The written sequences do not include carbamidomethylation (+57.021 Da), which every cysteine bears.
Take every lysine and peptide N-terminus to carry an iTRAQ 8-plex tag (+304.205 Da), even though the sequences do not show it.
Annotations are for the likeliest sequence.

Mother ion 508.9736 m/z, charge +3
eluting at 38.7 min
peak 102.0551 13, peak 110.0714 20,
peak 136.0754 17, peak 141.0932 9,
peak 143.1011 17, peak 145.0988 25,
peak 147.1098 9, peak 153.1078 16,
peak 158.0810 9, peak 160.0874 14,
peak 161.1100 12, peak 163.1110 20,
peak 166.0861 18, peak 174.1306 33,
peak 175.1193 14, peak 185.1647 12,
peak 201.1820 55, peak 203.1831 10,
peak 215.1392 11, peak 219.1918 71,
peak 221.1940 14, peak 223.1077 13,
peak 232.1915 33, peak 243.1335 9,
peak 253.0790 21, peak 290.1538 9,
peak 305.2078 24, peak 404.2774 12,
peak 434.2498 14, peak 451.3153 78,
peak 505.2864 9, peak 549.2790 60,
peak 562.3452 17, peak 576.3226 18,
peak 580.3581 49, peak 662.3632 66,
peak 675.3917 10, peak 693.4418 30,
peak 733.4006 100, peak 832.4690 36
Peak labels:
ion	m/z
y1	451.3153
y2	580.3581
y3	693.4418
b1	434.2498
b2	549.2790
b3	662.3632
b4	733.4006
b5	832.4690
y2-H2O	562.3452
int(LE-CO)	215.1392
int(LE)	243.1335
imm. E	102.0551
Matches:
- EDLAVLEK (0.99)
Modifications: only the fixed ones | Theoretical neutral mass: 1523.9020 Da | Precursor error: -2.0 ppm | Matched intensity: 47% | Backbone bonds with an ion: 7 of 7 | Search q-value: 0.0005 | Source protein: Protein FAM98A (C7M84_002985, A0A423TPC9) | Protein positions: 272-279 | Taxon: Penaeus vannamei | Neutral mass: 1523.899 Da

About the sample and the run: Sample organism: Penaeus vannamei. Sample details: material: hepatopancreas; treatment: white spot syndrome virus infection; time: 12 h post infection. Enzyme used for proteolysis: trypsin. Mass spectrometer: Q Exactive HF.